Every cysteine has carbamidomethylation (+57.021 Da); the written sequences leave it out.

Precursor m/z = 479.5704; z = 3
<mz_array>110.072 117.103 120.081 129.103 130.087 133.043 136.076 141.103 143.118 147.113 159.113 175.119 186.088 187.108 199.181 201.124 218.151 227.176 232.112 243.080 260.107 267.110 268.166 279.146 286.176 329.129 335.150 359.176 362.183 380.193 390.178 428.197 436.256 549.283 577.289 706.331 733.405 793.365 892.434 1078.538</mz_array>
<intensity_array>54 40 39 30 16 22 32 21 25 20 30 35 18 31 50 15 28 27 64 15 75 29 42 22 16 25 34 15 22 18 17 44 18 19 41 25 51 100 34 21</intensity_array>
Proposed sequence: VCVSVVSEK(+114.04)CR
Probability: 0.99
PTMs: a diglycine remnant of ubiquitin on K9 | Mass error: -1.2 ppm | Share of listed intensity explained: 44% | Bond coverage: 8 of 10 | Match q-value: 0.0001 | From protein: Mediator of RNA polymerase II transcription subunit 16 (MED16, Q9Y2X0) | Residues: 244-254 | Order not fixed by the main ion series: V1-C2, S4-V5
Annotated peaks:
imm. C(cam): 133.043
y1: 175.119
a2: 232.112
b2: 260.107
int. VSV-H2O: 268.166
int. VSV: 286.176
y2: 335.150
b3: 359.176
b4-H2O: 428.197
y3: 577.289
y4: 706.331
y5: 793.365
y6: 892.434
y8: 1078.538

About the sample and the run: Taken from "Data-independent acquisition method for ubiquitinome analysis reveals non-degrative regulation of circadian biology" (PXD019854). Organism(s): Homo sapiens. Conditions of this sample: strain: U2OS; material: cells; treatment: MG132 (proteasome inhibitor); dose: 10 µM; time: 4 h; medium: DMEM with 10% fetal bovine serum; extract: diGly (K-ε-GG) antibody enrichment; fraction: pool P1. Proteolytic enzyme: trypsin. Which instrument and fragmentation? Q Exactive and HCD.